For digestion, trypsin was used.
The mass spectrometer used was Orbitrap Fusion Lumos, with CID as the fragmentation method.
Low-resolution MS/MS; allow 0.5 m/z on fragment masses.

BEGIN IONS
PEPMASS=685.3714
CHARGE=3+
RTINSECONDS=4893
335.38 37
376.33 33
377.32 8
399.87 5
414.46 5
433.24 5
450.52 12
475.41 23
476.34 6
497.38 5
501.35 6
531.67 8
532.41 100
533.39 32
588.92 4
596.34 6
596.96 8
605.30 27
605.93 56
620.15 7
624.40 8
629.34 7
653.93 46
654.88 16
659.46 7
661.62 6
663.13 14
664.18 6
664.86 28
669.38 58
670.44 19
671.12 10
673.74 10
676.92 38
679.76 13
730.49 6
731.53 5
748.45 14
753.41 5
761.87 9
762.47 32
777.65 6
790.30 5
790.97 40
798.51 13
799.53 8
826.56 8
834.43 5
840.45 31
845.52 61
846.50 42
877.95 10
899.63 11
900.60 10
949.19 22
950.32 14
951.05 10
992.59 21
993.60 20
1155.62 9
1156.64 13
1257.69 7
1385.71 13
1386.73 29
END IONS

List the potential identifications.
[TMT6plex]-ASLGTADFYTEHGVK[TMT6plex]
P(correct): 99%

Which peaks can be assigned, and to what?
335.38: y4^2; 376.33: y1; 377.32: y1 isotope; 399.87: y5^2; 414.46: b7-H2O^2; 450.52: y6^2; 475.41: y2; 476.34: y2 isotope; 501.35: b3; 532.41: y3; 533.39: y3 isotope; 596.34: y8-H2O^2; 605.30: y8^2; 653.93: y9-H2O^2; 659.46: b5; 663.13: y9^2; 669.38: y4; 670.44: y4 isotope; 679.76: precursor-H2O^3; 730.49: b6; 761.87: b12^2; 777.65: y12^2; 790.30: b13^2; 798.51: y5; 799.53: y5 isotope; 845.52: b7; 846.50: b7 isotope; 899.63: y6; 992.59: b8; 1155.62: b9; 1385.71: b11

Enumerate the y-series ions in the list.
y1, y2, y3, y4, y5, y6, y8, y9 and y12.

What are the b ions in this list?
b3, b5, b6, b7, b8, b9, b11, b12 and b13.

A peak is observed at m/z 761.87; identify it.
m/z 761.87, ion b12^2, the first 12 residues (ASLGTADFYTEH), charge 2+.